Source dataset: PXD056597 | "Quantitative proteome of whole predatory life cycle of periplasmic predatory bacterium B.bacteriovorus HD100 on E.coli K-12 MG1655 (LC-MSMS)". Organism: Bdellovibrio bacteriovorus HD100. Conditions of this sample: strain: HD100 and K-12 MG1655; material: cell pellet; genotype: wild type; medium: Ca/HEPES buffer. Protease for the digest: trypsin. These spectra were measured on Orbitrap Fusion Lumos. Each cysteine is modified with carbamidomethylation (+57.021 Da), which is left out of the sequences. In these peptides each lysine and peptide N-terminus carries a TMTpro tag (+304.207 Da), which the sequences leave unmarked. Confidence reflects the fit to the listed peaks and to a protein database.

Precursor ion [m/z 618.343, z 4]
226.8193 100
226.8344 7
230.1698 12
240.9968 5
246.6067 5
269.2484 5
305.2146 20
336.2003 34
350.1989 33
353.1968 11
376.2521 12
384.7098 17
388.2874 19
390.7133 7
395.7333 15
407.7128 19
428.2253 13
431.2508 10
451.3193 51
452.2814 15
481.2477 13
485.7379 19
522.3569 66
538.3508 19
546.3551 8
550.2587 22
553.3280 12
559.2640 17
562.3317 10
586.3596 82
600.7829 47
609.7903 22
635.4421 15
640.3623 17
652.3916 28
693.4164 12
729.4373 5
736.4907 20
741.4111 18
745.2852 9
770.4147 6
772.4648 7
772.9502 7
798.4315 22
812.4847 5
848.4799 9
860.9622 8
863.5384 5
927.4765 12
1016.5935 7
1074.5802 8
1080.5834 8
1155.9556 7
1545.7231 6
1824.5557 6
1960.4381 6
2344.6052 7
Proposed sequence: FTSTGESASDKVNSK 99%
Share of listed intensity explained: 22% | Cleavages seen: 10 of 14 | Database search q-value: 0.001 | Protein: UPF0337 protein Bd3330 (Bd3330, Q6MI44) | Location: 69-83 | Protein's organism: Bdellovibrio bacteriovorus
Interpreted peaks:
| m/z | ion |
|---|---|
| 451.3193 | y1 |
| 538.3508 | y2 |
| 652.3916 | y3 |
| 693.4164 | y7++ |
| 452.2814 | b1 |
| 553.3280 | b2 |
| 640.3623 | b3 |
| 741.4111 | b4 |
| 798.4315 | b5 |
| 927.4765 | b6 |
| 305.2146 | intact tag |